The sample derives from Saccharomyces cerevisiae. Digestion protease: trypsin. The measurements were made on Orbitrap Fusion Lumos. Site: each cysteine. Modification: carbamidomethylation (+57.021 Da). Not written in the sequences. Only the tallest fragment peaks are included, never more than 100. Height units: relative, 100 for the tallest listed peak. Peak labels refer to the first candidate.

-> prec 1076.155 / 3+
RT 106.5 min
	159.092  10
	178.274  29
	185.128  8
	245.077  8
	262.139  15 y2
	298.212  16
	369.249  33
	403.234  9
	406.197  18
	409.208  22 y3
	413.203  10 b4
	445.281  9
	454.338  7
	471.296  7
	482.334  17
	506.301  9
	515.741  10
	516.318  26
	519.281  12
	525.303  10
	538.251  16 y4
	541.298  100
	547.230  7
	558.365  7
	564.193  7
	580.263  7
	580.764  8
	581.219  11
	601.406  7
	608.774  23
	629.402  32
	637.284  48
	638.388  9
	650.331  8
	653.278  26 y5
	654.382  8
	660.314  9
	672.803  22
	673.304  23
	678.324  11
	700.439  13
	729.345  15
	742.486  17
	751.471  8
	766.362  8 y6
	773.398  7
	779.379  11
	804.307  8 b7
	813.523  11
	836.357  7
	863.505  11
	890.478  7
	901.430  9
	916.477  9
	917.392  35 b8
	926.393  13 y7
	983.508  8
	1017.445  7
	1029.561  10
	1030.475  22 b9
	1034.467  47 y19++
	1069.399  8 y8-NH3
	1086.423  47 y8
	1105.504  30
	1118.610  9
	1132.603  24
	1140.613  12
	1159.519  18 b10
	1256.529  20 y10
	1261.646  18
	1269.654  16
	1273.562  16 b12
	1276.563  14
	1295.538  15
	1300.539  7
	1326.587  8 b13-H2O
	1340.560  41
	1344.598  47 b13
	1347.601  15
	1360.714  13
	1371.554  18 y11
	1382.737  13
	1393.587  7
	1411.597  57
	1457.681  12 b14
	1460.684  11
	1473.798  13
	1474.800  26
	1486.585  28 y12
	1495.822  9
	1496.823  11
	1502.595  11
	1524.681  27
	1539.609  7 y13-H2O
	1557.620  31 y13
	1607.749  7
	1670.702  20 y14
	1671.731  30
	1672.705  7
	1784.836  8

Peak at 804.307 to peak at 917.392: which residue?
The two peaks differ by 113.085; this matches leucine or isoleucine (L/I), residue mass 113.084.

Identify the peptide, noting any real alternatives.
1. DPVTDEM[Oxidation]ILEGGALVLADN[Deamidated]GICCIDEFDK: strong

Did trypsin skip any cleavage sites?
No missed sites.

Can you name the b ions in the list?
b4, b7, b8, b9, b10, b12, b13 and b14.